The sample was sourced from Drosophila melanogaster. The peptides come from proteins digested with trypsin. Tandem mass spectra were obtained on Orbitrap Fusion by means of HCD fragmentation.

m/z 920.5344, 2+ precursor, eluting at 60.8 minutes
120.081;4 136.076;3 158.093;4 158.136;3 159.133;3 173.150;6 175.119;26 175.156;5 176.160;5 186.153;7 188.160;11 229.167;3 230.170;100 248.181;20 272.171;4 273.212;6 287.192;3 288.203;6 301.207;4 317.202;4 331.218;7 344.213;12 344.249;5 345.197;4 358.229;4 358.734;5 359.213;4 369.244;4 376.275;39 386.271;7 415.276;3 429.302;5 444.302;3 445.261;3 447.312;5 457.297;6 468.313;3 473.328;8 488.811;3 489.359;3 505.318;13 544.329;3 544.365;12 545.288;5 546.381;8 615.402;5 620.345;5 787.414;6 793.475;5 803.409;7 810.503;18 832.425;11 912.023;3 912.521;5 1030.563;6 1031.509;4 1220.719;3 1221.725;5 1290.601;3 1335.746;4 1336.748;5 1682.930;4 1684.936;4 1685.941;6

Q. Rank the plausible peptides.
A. [TMT6plex]-RVPLDVVPDDEK[TMT6plex] (very strong, 99%)

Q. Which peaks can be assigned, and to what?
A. y1 (376.28); y2 (505.32); y3 (620.35); y5 (832.43); y7 (1030.56); b1 (386.27); b5 (810.50); b9 (1220.72); b10 (1335.75); b2-NH3 (468.31); b5-NH3 (793.48); prec-NH3^2 (912.02); whole tag (230.17); prec-NH3^2 M+1 (912.52); b10 M+1 (1336.75)

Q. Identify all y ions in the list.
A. y1, y2, y3, y5 and y7.

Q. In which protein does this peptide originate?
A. 1-Acylglycerol-3-phosphate O-acyltransferase 4, isoform A (Agpat4, Q9VV49), residues 256 to 267.

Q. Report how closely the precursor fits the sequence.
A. From the calculated m/z, 920.5327, an error of +1.9 ppm follows.